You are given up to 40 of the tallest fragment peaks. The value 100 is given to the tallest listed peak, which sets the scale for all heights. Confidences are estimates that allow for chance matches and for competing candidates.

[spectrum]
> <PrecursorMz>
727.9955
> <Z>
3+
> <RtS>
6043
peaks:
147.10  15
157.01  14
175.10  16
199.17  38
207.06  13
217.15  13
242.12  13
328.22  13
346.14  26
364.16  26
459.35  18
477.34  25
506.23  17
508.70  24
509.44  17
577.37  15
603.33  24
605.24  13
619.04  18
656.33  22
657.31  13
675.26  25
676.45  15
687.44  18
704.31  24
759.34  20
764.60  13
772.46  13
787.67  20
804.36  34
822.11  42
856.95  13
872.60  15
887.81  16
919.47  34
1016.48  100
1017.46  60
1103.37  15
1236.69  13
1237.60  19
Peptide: [+42.0106]-SSFLQVFNNSPDESSYYR
Match probability: 0.85
Calculated mass: 2180.9651 Da; Precursor error: -0.2 ppm; Source protein: Protein transport protein Sec23A (SEC23A, Q15436); Location: 587-604; Species: Homo sapiens; Neutral mass: 2180.965 Da; Order not fixed by the main ion series: S1-S2, F7-N9, S14-Y17
Marked peaks: y1 = 175.10, b2-H2O = 199.17, b2 = 217.15, b3-H2O = 346.14, b3 = 364.16, b4-H2O = 459.35, b4 = 477.34, y8^2 = 508.70, a5 = 577.37, b5 = 605.24, y5 = 675.26, b6-NH3 = 687.44, b6 = 704.31, y6 = 804.36, y7 = 919.47, y8 = 1016.48, y8 13C = 1017.46, y9 = 1103.37

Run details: The study covers Homo sapiens and Mus musculus. Sample details: extract: in-gel tryptic digest. The digest was prepared with trypsin. The instrument was Orbitrap Fusion Lumos, and the fragmentation method was HCD. Fragment masses are of low resolution, good to about 0.5 m/z.